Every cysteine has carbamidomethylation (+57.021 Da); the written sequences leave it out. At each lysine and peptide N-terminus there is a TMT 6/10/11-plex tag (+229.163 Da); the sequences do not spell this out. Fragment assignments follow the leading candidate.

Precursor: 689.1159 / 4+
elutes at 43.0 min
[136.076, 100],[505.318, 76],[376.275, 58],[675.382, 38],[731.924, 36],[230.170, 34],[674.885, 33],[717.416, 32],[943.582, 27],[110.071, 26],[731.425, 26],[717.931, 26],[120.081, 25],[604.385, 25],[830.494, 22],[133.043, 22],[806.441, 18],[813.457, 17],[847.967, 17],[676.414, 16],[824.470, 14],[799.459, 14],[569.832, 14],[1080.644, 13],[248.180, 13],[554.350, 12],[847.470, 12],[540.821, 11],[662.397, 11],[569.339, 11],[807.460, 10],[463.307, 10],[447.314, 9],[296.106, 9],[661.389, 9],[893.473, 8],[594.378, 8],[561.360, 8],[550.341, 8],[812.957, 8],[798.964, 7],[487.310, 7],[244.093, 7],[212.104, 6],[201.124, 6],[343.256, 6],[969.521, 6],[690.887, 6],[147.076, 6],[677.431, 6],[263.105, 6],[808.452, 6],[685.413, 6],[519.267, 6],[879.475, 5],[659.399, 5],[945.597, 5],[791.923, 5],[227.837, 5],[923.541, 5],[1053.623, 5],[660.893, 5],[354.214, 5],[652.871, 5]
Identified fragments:
376.275  y1 +K
505.318  y2 +E
604.385  y3 +V
806.441  y5 +SD
969.521  y6 +Y
554.350  b4
717.416  b5 +Y
830.494  b6 +L
943.582  b7 +I
1080.644  b8 +H
540.821  b8++
569.339  b9++ +G
674.885  b11++ +PN
731.425  b12++ +L
812.957  b13++ +Y
487.310  y2-H2O
212.104  internal PN
110.071  immonium H
133.043  immonium C(cam)
136.076  immonium Y
230.170  intact tag
675.382  b11++ 13C
731.924  b12++ 13C
Rank 1: GPGLYLIHGPNLYCYSDVEK
Match probability: 99%
Also possible: nothing close
Modifications: only the fixed ones
Calculated mass: 2752.4300 Da
Mass error: +1.6 ppm
Share of listed intensity explained: 63%
Backbone bonds with an ion: 14 of 19
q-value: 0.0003
Source protein: Hemopexin (HPX, P02790)
Protein positions: 422-441
Precursor neutral mass: 2752.434 Da
Specificity: one end was not made by the enzyme

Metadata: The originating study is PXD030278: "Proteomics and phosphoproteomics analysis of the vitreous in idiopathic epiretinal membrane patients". Sample species: Homo sapiens. Vitreous lysed with protease and phosphatase inhibitors, acetone-precipitated, trypsin-digested, TMT-labelled, high-pH RP fractionated into 9 fractions, IMAC phosphopeptide enrichment; nanoLC-MS/MS on Orbitrap Exploris 480 with FAIMS, DDA HCD. The protease here was trypsin. Fragmentation: HCD; instrument: Orbitrap Exploris 480.